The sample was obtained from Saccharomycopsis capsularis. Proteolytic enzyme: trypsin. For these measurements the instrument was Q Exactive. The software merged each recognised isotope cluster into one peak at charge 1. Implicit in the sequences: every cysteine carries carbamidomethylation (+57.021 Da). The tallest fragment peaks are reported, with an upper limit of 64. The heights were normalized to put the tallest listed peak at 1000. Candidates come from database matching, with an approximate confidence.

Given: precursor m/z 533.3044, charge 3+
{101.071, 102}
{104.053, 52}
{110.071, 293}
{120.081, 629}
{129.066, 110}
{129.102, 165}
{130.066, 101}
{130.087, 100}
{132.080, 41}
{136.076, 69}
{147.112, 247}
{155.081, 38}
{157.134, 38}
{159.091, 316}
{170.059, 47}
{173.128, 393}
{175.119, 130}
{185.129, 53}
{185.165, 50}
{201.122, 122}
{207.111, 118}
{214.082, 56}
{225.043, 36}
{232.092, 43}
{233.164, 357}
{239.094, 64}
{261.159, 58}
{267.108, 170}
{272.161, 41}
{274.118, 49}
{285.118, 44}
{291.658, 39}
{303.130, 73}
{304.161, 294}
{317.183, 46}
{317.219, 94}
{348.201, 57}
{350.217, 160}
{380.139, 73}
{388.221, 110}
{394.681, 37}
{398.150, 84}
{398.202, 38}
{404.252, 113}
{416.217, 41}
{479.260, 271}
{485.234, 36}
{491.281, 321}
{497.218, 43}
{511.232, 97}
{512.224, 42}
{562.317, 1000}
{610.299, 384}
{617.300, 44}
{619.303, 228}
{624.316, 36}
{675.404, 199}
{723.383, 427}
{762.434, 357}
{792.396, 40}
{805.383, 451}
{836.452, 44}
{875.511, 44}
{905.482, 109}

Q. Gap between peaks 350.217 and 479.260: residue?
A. The spacing of 129.043 matches glutamate (E), whose residue mass is 129.043.

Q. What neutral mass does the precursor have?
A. A neutral mass of 1596.891 Da follows from (m/z − 1.00728) × 3.

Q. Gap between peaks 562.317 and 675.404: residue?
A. The observed gap, 113.087, agrees with the residue mass of leucine or isoleucine (L/I), 113.084.

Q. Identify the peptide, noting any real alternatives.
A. VIHEMLLSIASSGIK
How sure: firm, 99%

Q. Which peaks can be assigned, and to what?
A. {"104.053": "imm M", "110.071": "imm H", "129.102": "y1-H2O", "130.087": "y1-NH3", "147.112": "y1", "157.134": "IA-CO internal", "173.128": "LS-CO internal", "185.129": "IA internal", "185.165": "a2", "201.122": "LS internal", "214.082": "SSG-H2O internal", "232.092": "SSG internal", "267.108": "HE internal", "272.161": "SIA internal", "303.130": "ASSG internal", "317.219": "y3", "350.217": "b3", "380.139": "HEM-H2O internal", "398.150": "HEM internal", "404.252": "y4", "479.260": "b4", "491.281": "y5", "511.232": "IHEM internal", "562.317": "y6", "610.299": "b5", "675.404": "y7", "723.383": "b6", "762.434": "y8", "875.511": "y9", "905.482": "b8-H2O"}

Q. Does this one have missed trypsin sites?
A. There are none.

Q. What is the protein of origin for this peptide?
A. Glutamate decarboxylase (DASC09_044590, A0AAV5QQV8, Saccharomycopsis crataegensis), residues 537 to 551.

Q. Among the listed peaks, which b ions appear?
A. b3, b4, b5 and b6.

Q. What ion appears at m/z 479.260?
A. m/z 479.260 is b4: the first 4 residues (VIHE), charge 1+.